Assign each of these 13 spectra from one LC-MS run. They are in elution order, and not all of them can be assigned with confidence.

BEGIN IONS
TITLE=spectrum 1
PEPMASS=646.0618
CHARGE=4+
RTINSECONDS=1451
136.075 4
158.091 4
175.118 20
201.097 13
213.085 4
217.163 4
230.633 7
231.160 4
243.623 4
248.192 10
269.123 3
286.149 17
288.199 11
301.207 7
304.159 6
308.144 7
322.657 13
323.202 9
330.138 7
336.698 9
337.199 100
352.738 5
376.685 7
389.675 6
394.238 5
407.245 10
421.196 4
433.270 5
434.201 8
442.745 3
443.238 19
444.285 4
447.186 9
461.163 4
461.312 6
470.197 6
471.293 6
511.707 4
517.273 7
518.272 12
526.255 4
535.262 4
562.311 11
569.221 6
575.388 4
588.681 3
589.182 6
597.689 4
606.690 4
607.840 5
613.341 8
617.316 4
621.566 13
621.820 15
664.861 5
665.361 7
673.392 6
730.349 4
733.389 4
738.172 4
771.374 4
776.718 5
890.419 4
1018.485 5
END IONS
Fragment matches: y1-NH3 = 158.091; y1 = 175.118; y3^2+ = 352.738; b1 = 433.270; y6-H3PO4^2+ = 471.293; b2 = 562.311; y9-H3PO4^2+ = 607.840; p-H3PO4^4+ = 621.566; p-H3PO4^4+ isotope = 621.820; y10-H3PO4^2+ = 664.861; y10-H3PO4^2+ isotope = 665.361; y11-H3PO4^2+ = 733.389; b6 = 1018.485
Candidate peptides: {"[TMTpro]-QEPC[Carbamidomethyl]AQHNGSEPAS[Phospho]PK[TMTpro]R": 0.95}
Monoisotopic mass: 2580.2401 Da | Mass error: -8.5 ppm | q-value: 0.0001 | Measured neutral mass: 2580.218 Da | Residues the ladder does not order: P3-Q6, H7-S14, P15-K16

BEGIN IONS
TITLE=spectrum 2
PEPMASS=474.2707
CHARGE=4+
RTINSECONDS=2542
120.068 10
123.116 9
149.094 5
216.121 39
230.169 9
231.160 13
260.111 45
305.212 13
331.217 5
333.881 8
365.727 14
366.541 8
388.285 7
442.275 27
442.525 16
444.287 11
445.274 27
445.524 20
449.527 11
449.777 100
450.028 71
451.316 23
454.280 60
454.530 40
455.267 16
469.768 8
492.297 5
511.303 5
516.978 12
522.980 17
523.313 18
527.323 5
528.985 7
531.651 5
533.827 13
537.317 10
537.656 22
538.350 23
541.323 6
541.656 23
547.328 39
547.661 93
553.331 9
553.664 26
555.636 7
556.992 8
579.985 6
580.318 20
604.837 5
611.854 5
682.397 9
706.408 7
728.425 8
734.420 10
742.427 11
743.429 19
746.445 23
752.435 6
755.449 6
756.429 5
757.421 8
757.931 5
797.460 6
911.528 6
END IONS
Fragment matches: b1^2+ = 231.160; cleaved tag = 305.212; b3^2+ = 331.217; b4-H3PO4^2+ = 365.727; b6^3+ = 366.541; p-H3PO4^4+ = 449.777; p-H3PO4^4+ isotope = 450.028; y1 = 451.316; p-H2O^4+ = 469.768; y7^2+ = 533.827; y2 = 538.350; y9-H3PO4^2+ = 611.854; y5 = 797.460
Candidate peptides: {"[TMTpro]-RLSS[Phospho]LRASTSK[TMTpro]": 0.95}
Monoisotopic mass: 1893.0694 Da | Mass error: -8.3 ppm | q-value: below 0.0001 | Measured neutral mass: 1893.054 Da | Residues the ladder does not order: L2-S3, L5-R6, A7-T9

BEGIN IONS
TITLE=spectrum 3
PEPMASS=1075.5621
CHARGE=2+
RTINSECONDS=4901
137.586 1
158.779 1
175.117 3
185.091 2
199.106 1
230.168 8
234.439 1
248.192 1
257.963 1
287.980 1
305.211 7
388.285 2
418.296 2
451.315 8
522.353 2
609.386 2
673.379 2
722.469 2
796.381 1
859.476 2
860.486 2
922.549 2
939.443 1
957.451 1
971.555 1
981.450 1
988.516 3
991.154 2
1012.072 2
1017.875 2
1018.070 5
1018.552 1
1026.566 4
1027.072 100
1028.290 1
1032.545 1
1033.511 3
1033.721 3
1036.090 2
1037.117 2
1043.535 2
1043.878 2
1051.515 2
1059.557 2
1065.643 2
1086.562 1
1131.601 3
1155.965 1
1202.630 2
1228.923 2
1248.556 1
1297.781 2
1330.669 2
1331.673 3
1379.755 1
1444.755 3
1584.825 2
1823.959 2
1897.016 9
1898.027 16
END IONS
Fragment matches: cleaved tag = 305.211; y1 = 451.315; y2 = 522.353; y3 = 609.386; b3-H3PO4 = 673.379; y4 = 722.469; b5-H3PO4 = 859.476; b5-H3PO4 isotope = 860.486; y6 = 922.549; b5-H2O = 939.443; b5 = 957.451; b6-H3PO4 = 988.516; p-H3PO4^2+ = 1026.566; b7-H3PO4 = 1059.557; b10-H3PO4 = 1330.669; y11 = 1379.755
Candidate peptides: {"[Acetyl]-S[Phospho]EK[TMTpro]SVEAAAELSAK[TMTpro]": 0.90}
Monoisotopic mass: 2149.1165 Da | Mass error: -3.2 ppm | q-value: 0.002 | Measured neutral mass: 2149.110 Da | Residues the ladder does not order: S1-K3, S4-V5, E6-A8, A9-E10

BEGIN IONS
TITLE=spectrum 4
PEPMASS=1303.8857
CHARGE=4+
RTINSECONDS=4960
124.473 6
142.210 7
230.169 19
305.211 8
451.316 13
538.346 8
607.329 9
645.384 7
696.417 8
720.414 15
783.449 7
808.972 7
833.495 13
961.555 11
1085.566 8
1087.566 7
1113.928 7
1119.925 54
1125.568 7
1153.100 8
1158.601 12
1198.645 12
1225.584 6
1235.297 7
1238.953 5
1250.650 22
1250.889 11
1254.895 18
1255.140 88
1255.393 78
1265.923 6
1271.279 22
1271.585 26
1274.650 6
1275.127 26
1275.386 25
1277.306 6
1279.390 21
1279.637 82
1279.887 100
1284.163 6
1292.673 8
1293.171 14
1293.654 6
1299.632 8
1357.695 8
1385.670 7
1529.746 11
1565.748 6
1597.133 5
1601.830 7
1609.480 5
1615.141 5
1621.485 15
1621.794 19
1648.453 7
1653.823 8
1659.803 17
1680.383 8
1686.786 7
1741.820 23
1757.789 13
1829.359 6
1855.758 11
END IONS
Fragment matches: cleaved tag = 305.211; y1 = 451.316; y2 = 538.346; b4 = 607.329; internal DPK[TMTpro] = 645.384; y4 = 696.417; b5 = 720.414; y5 = 783.449; b6 = 833.495; b7 = 961.555; y8 = 1085.566; y15^2+ = 1087.566; y23^3+ = 1119.925; y9 = 1198.645; p-H3PO4^4+ = 1279.390; p-H3PO4^4+ isotope = 1279.637; p-H3PO4^4+ 2nd isotope = 1279.887; y19-NH3^2+ = 1284.163; y19^2+ = 1292.673; y19^2+ isotope = 1293.171; p-NH3^4+ = 1299.632; y12 = 1529.746; y14 = 1741.820; b14-H3PO4 = 1757.789; b14 = 1855.758
Candidate peptides: {"[TMTpro]-SGSALLQS[Phospho]QS[Phospho]STEDPK[TMTpro]DEPAELK[TMTpro]PDSEDLSSQSSASK[TMTpro]": 0.30, "[TMTpro]-SGSALLQS[Phospho]QSS[Phospho]TEDPK[TMTpro]DEPAELK[TMTpro]PDSEDLSSQSSASK[TMTpro]": 0.30, "[TMTpro]-SGSALLQSQS[Phospho]S[Phospho]TEDPK[TMTpro]DEPAELK[TMTpro]PDSEDLSSQSSASK[TMTpro]": 0.10, "[TMTpro]-SGSALLQS[Phospho]QSST[Phospho]EDPK[TMTpro]DEPAELK[TMTpro]PDSEDLSSQSSASK[TMTpro]": 0.10}
Positional isomers that this scan does not fully resolve.
Measured neutral mass: 5211.514 Da

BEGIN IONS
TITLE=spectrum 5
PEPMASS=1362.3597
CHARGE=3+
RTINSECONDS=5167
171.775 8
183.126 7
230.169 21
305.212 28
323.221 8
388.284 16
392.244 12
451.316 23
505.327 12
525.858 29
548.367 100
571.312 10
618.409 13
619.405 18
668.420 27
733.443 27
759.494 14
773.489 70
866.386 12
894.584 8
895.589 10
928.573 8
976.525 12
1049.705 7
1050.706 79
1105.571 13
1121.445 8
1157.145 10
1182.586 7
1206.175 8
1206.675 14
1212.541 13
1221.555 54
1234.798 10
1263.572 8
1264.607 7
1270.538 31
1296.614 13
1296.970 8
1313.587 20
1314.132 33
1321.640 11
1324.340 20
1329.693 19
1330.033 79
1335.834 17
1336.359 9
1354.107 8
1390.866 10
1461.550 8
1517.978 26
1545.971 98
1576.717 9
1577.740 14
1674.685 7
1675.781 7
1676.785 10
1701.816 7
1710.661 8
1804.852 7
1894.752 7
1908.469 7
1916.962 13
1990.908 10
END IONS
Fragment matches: cleaved tag = 305.212; b1 = 392.244; y1 = 451.316; b2 = 505.327; b4^2+ = 525.858; y2 = 548.367; b3 = 618.409; y3 = 619.405; b7^2+ = 668.420; y4 = 733.443; b9^2+ = 773.489; y6 = 976.525; b4 = 1050.706; y7 = 1105.571; b17^2+ = 1206.175; b17^2+ isotope = 1206.675; y20-H3PO4^2+ = 1221.555; b6 = 1234.798; y20^2+ = 1270.538; y9 = 1321.640; p-H3PO4^3+ = 1329.693; p-H3PO4^3+ isotope = 1330.033; b7 = 1335.834; a9 = 1517.978; b9 = 1545.971; y12-H3PO4 = 1576.717; y12 = 1674.685; y13-H3PO4 = 1675.781; b25^2+ = 1676.785; y14-H3PO4 = 1804.852; y16-H3PO4 = 1990.908
Candidate peptides: {"[TMTpro]-SILK[TMTpro]PSTPIPPQEGEEVGES[Phospho]SEEQDNAPK[TMTpro]": 0.95, "[TMTpro]-SILK[TMTpro]PSTPIPPQEGEEVGESS[Phospho]EEQDNAPK[TMTpro]": 0.05}
Positional isomers that this scan does not fully resolve.
Monoisotopic mass: 4084.0711 Da | Mass error: -3.4 ppm | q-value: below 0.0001 | Measured neutral mass: 4084.057 Da | Residues the ladder does not order: P5-S6, P8-I9, P10-V17, G18-S20, S21-E22, Q24-D25

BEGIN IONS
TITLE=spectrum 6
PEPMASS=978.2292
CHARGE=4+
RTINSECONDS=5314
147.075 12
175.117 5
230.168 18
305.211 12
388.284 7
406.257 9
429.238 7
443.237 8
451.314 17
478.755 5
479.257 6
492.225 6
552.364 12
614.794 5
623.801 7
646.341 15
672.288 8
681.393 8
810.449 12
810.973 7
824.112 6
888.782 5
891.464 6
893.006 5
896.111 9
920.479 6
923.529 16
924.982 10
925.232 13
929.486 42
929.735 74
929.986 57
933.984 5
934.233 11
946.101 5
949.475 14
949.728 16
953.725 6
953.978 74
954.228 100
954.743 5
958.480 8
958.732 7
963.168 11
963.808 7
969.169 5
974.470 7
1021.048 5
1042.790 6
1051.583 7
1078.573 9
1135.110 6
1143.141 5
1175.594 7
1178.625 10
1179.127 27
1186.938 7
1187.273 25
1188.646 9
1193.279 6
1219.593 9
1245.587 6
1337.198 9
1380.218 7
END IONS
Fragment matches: cleaved tag = 305.211; b1 = 406.257; y1 = 451.314; y2 = 552.364; b4-H3PO4 = 646.341; y3 = 681.393; y4 = 810.449; y8^2+ = 810.973; y5 = 923.529; p-H3PO4^4+ = 953.725; y11^2+ = 1021.048; y6 = 1051.583; y12^2+ = 1078.573; y13^2+ = 1135.110; y14^2+ = 1178.625; y7 = 1188.646
Candidate peptides: {"[TMTpro]-TGS[Phospho]NIS[Phospho]GASSDISLDEQYK[TMTpro]HQLEETK[TMTpro]": 0.80}
Measured neutral mass: 3908.888 Da

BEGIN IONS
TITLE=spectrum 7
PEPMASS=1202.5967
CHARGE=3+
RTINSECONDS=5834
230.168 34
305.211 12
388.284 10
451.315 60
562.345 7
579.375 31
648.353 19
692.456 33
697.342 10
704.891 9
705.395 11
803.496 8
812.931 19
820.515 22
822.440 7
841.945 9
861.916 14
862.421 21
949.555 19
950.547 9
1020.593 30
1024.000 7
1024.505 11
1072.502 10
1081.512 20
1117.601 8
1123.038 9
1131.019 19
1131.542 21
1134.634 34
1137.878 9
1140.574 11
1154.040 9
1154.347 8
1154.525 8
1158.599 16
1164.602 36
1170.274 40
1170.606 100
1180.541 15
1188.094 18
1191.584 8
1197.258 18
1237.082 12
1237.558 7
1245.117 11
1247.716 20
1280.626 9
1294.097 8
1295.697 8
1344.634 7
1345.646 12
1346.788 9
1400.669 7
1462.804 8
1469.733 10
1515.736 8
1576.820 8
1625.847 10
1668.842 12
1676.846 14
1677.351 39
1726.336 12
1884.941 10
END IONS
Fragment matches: cleaved tag = 305.211; y1 = 451.315; y2-NH3 = 562.345; y2 = 579.375; b7-H3PO4^2+ = 648.353; y3 = 692.456; b7^2+ = 697.342; b8-H3PO4^2+ = 704.891; b8-H3PO4^2+ isotope = 705.395; y4-NH3 = 803.496; b10-H3PO4^2+ = 812.931; y4 = 820.515; b10^2+ = 861.916; b10^2+ isotope = 862.421; y5 = 949.555; y6 = 1020.593; b14-H3PO4^2+ = 1024.000; b14-H3PO4^2+ isotope = 1024.505; b15-H3PO4^2+ = 1081.512; y7-NH3 = 1117.601; y7 = 1134.634; y8 = 1247.716; b7-H3PO4 = 1295.697; y9 = 1346.788; y11 = 1576.820
Candidate peptides: {"[TMTpro]-S[Phospho]SK[TMTpro]SAEDLTDGSYDDVLNAEQLQK[TMTpro]": 0.50, "[TMTpro]-SSK[TMTpro]S[Phospho]AEDLTDGSYDDVLNAEQLQK[TMTpro]": 0.25, "[TMTpro]-SS[Phospho]K[TMTpro]SAEDLTDGSYDDVLNAEQLQK[TMTpro]": 0.25}
Positional isomers that this scan does not fully resolve.
Measured neutral mass: 3604.768 Da

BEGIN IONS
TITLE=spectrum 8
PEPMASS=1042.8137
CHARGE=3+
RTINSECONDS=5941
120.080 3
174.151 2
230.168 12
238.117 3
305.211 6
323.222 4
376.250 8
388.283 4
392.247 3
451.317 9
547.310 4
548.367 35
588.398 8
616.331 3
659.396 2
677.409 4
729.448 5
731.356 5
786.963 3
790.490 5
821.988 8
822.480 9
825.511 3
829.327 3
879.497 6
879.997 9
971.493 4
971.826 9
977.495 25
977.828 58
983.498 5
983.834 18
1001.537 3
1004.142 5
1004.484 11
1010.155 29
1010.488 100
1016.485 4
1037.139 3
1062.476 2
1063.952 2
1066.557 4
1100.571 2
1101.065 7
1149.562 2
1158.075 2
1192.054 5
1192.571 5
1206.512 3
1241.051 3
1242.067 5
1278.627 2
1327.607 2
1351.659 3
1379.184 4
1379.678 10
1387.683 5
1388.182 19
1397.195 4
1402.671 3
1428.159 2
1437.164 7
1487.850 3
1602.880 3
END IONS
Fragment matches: cleaved tag = 305.211; b1 = 376.250; y1 = 451.317; b3 = 547.310; y2 = 548.367; b4-H3PO4 = 616.331; y3-H2O = 659.396; y3 = 677.409; y10^2+ = 729.448; b5-H3PO4 = 731.356; y4 = 790.490; y12^2+ = 821.988; b5 = 829.327; y13^2+ = 879.497; y13^2+ isotope = 879.997; y15^2+ = 1001.537; p-H3PO4^3+ = 1010.155; p-H3PO4^3+ isotope = 1010.488; p-NH3^3+ = 1037.139; y17-H3PO4^2+ = 1100.571; y17^2+ = 1149.562; y18-H3PO4^2+ = 1158.075; b20-H3PO4^2+ = 1241.051
Candidate peptides: {"[TMTpro]-AGNS[Phospho]DS[Phospho]EEDDANGRVELILEPK[TMTpro]": 0.99}
Monoisotopic mass: 3125.4452 Da | Mass error: -8.3 ppm | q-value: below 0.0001 | Measured neutral mass: 3125.419 Da | Residues the ladder does not order: G2-N3, S4-D5, S6-E7, E8-D9, A11-N12, G13-I18

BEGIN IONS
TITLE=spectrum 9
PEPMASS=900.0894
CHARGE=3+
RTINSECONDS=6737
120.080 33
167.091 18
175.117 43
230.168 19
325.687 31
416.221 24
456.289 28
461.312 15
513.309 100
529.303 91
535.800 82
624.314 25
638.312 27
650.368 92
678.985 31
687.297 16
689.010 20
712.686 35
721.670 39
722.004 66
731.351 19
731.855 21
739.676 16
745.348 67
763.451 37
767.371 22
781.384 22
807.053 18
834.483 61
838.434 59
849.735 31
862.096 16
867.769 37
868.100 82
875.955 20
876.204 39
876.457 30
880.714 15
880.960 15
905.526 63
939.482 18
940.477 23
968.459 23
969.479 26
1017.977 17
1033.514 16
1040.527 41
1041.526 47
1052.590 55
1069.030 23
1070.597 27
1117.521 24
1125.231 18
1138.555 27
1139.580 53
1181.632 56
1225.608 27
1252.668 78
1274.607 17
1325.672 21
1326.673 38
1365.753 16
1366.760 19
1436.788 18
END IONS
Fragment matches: F immonium = 120.080; y1 = 175.117; y4 = 416.221; y5 = 529.303; b10-H3PO4^2+ = 638.312; b10^2+ = 687.297; b11-H3PO4^2+ = 731.351; b11-H3PO4^2+ isotope = 731.855; y8 = 838.434; y9 = 939.482; b7-H3PO4 = 968.459; y10 = 1040.527; y10 isotope = 1041.526; b9-H3PO4 = 1138.555; y12 = 1325.672
Candidate peptides: {"[TMTpro]-SFS[Phospho]TGSDLGHWVTTPPDIPGSR": 0.40, "[TMTpro]-S[Phospho]FSTGSDLGHWVTTPPDIPGSR": 0.30, "[TMTpro]-SFSTGS[Phospho]DLGHWVTTPPDIPGSR": 0.10, "[TMTpro]-SFST[Phospho]GSDLGHWVTTPPDIPGSR": 0.10}
Positional isomers that this scan does not fully resolve.
Measured neutral mass: 2697.246 Da

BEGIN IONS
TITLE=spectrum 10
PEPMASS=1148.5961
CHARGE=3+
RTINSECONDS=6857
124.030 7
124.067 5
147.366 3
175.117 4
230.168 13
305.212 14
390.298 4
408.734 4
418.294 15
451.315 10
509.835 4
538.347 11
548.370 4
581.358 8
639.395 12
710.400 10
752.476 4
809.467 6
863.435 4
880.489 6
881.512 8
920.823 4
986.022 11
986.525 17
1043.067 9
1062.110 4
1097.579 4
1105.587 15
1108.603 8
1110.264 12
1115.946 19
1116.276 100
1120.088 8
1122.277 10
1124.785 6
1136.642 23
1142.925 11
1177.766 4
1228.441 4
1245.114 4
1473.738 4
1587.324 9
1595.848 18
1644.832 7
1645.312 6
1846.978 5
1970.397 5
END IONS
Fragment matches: cleaved tag = 305.212; a1 = 390.298; b1 = 418.294; y1 = 451.315; y2 = 538.347; b2 = 581.358; y3 = 639.395; b3 = 710.400; y4 = 752.476; b4 = 809.467; y5 = 881.512; b12^2+ = 986.022; b12^2+ isotope = 986.525; b15-H3PO4^2+ = 1105.587; b7 = 1108.603; p-H3PO4^3+ = 1115.946; y8 = 1136.642; p-NH3^3+ = 1142.925; b17-NH3^2+ = 1245.114; y11 = 1473.738
Candidate peptides: {"[TMTpro]-LYEVAIDGK[TMTpro]EEDLGS[Phospho]PTGELTSK[TMTpro]": 0.99}
Monoisotopic mass: 3442.7942 Da | Mass error: -8.0 ppm | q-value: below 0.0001 | Measured neutral mass: 3442.766 Da | Residues the ladder does not order: A5-D7, G8-D12, L13-S15, P16-G18

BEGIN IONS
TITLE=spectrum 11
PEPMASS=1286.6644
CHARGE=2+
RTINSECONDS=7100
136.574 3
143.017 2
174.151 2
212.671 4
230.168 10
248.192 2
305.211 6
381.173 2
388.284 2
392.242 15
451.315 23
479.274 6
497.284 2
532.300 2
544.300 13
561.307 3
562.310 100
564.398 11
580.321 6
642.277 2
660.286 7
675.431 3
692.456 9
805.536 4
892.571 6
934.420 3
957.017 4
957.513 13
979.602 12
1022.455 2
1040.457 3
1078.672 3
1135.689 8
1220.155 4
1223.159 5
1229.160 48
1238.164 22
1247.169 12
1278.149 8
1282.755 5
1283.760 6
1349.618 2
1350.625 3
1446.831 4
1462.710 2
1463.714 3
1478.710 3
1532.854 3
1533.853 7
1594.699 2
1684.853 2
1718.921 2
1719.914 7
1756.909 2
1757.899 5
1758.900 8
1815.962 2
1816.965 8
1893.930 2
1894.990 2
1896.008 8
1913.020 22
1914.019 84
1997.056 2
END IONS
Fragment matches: cleaved tag = 305.211; internal PPGE = 381.173; b1 = 392.242; y1 = 451.315; b2 = 479.274; b3-H3PO4 = 562.310; y2 = 564.398; b3-H2O = 642.277; b3 = 660.286; y3-NH3 = 675.431; y3 = 692.456; y4 = 805.536; y5 = 892.571; y15^2+ = 957.017; y6 = 979.602; b7 = 1040.457; y7 = 1078.672; y8 = 1135.689; p-NH3^2+ = 1278.149; y9 = 1282.755; y9 isotope = 1283.760; y11 = 1532.854; y13 = 1718.921; y14 = 1815.962; y15-H2O = 1894.990; y15 = 1913.020
Candidate peptides: {"[TMTpro]-SST[Phospho]PPGESYFGVSSLQLK[TMTpro]": 0.98}
Monoisotopic mass: 2571.3119 Da | Mass error: +0.9 ppm | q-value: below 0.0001 | Measured neutral mass: 2571.314 Da | Residues the ladder does not order: G6-E7, S8-Y9

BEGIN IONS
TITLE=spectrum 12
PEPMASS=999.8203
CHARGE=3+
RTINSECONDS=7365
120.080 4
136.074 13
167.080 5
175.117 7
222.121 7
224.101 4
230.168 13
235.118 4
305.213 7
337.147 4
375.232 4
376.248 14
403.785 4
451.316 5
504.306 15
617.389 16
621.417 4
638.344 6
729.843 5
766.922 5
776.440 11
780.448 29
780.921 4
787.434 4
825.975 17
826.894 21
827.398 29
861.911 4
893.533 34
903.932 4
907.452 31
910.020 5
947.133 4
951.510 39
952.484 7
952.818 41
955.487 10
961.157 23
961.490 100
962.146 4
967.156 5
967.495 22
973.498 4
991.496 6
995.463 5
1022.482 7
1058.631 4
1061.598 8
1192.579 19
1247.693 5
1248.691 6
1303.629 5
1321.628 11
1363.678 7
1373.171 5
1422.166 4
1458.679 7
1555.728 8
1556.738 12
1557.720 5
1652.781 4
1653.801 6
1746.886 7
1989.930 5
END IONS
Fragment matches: F immonium = 120.080; Y immonium = 136.074; y1 = 175.117; cleaved tag = 305.213; y3 = 375.232; b1 = 376.248; b2 = 504.306; b3 = 617.389; y13^2+ = 729.843; b4 = 780.448; y15^2+ = 826.894; y15^2+ isotope = 827.398; b5 = 893.533; y8 = 907.452; p-H3PO4^3+ = 967.156; y9 = 1022.482; y11 = 1192.579; b9-H3PO4 = 1247.693; b9-H3PO4 isotope = 1248.691; y12 = 1321.628; y13 = 1458.679; y14 = 1555.728; y14 isotope = 1556.738; y15 = 1652.781
Candidate peptides: {"[TMTpro]-AQLYLPSTS[Phospho]PPHEGLDGFAQELSR": 0.65, "[TMTpro]-AQLYLPS[Phospho]TSPPHEGLDGFAQELSR": 0.25, "[TMTpro]-AQLYLPST[Phospho]SPPHEGLDGFAQELSR": 0.05}
Positional isomers that this scan does not fully resolve.
Measured neutral mass: 2996.439 Da

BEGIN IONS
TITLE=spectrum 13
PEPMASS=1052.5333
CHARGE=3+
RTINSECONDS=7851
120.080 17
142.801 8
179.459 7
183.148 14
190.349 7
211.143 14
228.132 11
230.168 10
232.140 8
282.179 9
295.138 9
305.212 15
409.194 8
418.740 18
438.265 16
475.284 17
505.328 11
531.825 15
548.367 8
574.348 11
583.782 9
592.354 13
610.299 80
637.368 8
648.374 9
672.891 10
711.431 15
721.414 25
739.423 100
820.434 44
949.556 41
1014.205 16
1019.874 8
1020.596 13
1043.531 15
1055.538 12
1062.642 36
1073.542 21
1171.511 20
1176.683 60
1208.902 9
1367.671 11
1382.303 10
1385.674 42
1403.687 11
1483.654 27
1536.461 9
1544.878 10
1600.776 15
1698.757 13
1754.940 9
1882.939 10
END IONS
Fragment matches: F immonium = 120.080; internal PI-CO = 183.148; internal PI = 211.143; internal LN = 228.132; y2 = 232.140; internal PAL = 282.179; cleaved tag = 305.212; internal PILN = 438.265; b2 = 505.328; b3-H2O = 574.348; b3 = 592.354; y6 = 610.299; a4 = 711.431; b4-H2O = 721.414; b4 = 739.423; y8 = 820.434; b6 = 949.556; p-H3PO4^3+ = 1019.874; b7 = 1062.642; y11-H3PO4 = 1073.542; y11 = 1171.511; b8 = 1176.683; y14-H3PO4 = 1385.674; y14 = 1483.654; b12 = 1544.878; y16-H3PO4 = 1600.776; y16 = 1698.757
Candidate peptides: {"[TMTpro]-SLSFPILNPALSQPSQPSS[Phospho]PLPGSHGR": 0.90, "[TMTpro]-SLSFPILNPALSQPSQPS[Phospho]SPLPGSHGR": 0.05}
Positional isomers that this scan does not fully resolve.
Monoisotopic mass: 3154.6137 Da | Mass error: -11.3 ppm | Measured neutral mass: 3154.578 Da | Residues the ladder does not order: S1-L2, P5-I6, P9-L11, P14-Q16, P17-S19, P20-L21, P22-H25, G26-R27

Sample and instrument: Organisms in this study: Homo sapiens and Bos taurus. The study develops a post-labelling treatment to reverse over-labelling of serine, threonine and tyrosine residues by NHS-ester isobaric (TMT) reagents, aiming to improve identification and quantitation. A BSA/casein digest was treated with methanol, ammonium hydroxide, hydroxylamine or methylamine, and TMTpro-labelled Expi293 human cell peptides were quenched with Tris, hydroxylamine or methylamine, then pooled and phospho-enriched to test compatibility with phosphopeptides. Experimental condition: strain: Expi293; material: cell line tryptic peptides; treatment: pooled quench conditions; extract: phosphopeptide enriched (Zr IMAC); pooled channels: Tris, hydroxylamine, methylamine quench. The digestion used trypsin. Spectra were recorded on Orbitrap Ascend using HCD fragmentation.